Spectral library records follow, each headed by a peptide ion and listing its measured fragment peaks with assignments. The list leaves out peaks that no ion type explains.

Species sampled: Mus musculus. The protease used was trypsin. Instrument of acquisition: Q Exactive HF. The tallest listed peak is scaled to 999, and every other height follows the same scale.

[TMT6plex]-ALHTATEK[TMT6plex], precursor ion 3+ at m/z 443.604
110.072, int 999 [Imm-H]
145.097, int 86 [int(TA-CO)]
173.092, int 30 [int(TA)]
221.104, int 13 [int(HT-H2O)]
230.171, int 348 [tag ion]
239.114, int 11 [int(HT)]
251.151, int 21 [int(LH)]
273.213, int 103 [a1]
276.179, int 231 [b3++]
301.208, int 489 [b1]
317.698, int 204 [b4-H2O++]
326.703, int 83 [b4++]
353.216, int 31 [b5-H2O++]
376.276, int 300 [y1]
386.297, int 171 [a2]
414.292, int 826 [b2]
487.309, int 61 [y2-H2O]
505.319, int 182 [y2]
523.356, int 85 [a3]
551.352, int 96 [b3]
606.368, int 214 [y3]
659.395, int 22 [y4-H2O]
677.403, int 97 [y4]
778.454, int 30 [y5]
Probability correct: 99%

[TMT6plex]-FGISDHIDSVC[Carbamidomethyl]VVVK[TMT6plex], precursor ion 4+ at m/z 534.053
110.072, int 695 [Imm-H]
120.081, int 23 [Imm-F]
133.043, int 278 [Imm-C(cam)]
229.120, int 15 [int(ID)]
230.170, int 285 [tag ion]
232.112, int 25 [int(VC[Carbamidomethyl]-CO)]
260.107, int 23 [int(VC[Carbamidomethyl])]
349.243, int 16 [a1]
366.178, int 30 [int(DHI)]
376.276, int 827 [y1]
377.239, int 31 [b1]
434.261, int 53 [b2]
434.730, int 21 [b6-H2O++]
443.735, int 792 [b6++]
475.345, int 999 [y2]
500.278, int 155 [b7++]
519.349, int 20 [a3]
547.345, int 70 [b3]
548.787, int 21 [b8-H2O++]
557.791, int 796 [b8++]
574.413, int 280 [y3]
592.302, int 636 [b9-H2O++]
601.307, int 266 [b9++]
634.379, int 25 [b4]
641.835, int 128 [b10-H2O++]
650.842, int 18 [b10++]
673.482, int 35 [y4]
749.405, int 885 [b5]
858.463, int 26 [a6]
868.451, int 61 [b6-H2O]
886.464, int 296 [b6]
Probability correct: 99%

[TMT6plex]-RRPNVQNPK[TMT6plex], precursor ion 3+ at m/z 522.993
101.072, int 88 [Imm-Q]
230.171, int 820 [tag ion]
237.168, int 203 [y2++]
368.725, int 163 [b4-NH3++]
376.277, int 409 [y1]
426.772, int 104 [b5++]
473.329, int 999 [y2]
482.289, int 194 [b6-NH3++]
490.802, int 84 [b6++]
517.316, int 563 [p-NH3+++]
539.311, int 289 [b7-NH3++]
547.824, int 96 [b7++]
548.321, int 104 [b7++ isotope]
587.371, int 170 [y3]
596.351, int 82 [b8++]
698.411, int 363 [y4-NH3]
736.442, int 83 [b4-NH3]
963.565, int 128 [b6-NH3]
1025.593, int 80 [y7]
1077.612, int 194 [b7-NH3]
Probability correct: 99%